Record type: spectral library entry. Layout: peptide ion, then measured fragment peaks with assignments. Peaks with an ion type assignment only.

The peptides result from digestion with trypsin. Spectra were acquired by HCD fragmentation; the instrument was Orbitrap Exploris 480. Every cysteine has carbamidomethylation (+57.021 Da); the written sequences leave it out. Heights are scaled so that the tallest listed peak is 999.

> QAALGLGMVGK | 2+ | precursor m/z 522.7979
-----
661.3707 <999> <y7>
513.7925 <724> <precursor-18^2+>
845.4917 <461> <y9>
204.1342 <413> <y2>
129.1022 <380> <y1-18>
491.2628 <339> <y5>
774.4553 <291> <y8>
200.1026 <272> <b2>
147.1124 <270> <y1>
424.2170 <235> <b5-17>
101.0709 <224> <a1>
172.1077 <217> <a2>
143.1177 <217> <int LG-28>
303.2026 <198> <y3>
271.1398 <180> <b3>
171.1123 <163> <int LG>
724.3836 <159> <b8-18>
604.3488 <153> <y6>
182.0921 <136> <b2-18>
-----
Reliability: 99%